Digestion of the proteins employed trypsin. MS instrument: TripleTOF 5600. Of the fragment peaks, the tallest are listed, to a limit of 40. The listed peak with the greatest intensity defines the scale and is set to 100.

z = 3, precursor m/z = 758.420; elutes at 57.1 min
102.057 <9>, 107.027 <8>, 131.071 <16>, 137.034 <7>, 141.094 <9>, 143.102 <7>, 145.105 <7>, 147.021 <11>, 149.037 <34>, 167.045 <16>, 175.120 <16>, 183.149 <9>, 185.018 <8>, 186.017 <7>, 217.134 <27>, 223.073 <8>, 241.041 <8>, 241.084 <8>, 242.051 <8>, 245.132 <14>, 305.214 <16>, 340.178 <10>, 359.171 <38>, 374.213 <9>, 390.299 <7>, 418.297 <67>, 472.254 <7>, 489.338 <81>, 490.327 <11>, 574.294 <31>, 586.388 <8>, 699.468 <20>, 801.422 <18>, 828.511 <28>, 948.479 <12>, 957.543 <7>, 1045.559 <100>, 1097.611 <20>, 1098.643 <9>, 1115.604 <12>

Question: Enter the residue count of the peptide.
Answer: It has 18 residues.

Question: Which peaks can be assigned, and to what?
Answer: {"175.120": "y1", "305.214": "tag ion", "359.171": "internal PFN", "374.213": "y3", "390.299": "a1", "418.297": "b1", "472.254": "internal LPFN", "489.338": "b2", "574.294": "y5", "586.388": "b3", "699.468": "b4", "801.422": "y7", "828.511": "b5", "948.479": "y8", "957.543": "b6", "1045.559": "y9", "1097.611": "b8-H2O", "1115.604": "b8"}

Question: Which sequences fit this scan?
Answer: (itraq8)-IAPLEEGTLPFNLAEAQR [0.99]

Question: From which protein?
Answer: Electrogenic aspartate/glutamate antiporter SLC25A13, mitochondrial (SLC25A13, Q9UJS0), residues 293 to 310.

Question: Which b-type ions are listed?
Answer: b1, b2, b3, b4, b5, b6 and b8.

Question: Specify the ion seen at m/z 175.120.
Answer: You are looking at y1 at m/z 175.120, which corresponds to the last residue (R), charge 1+.

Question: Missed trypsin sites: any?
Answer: Missed cleavages: none.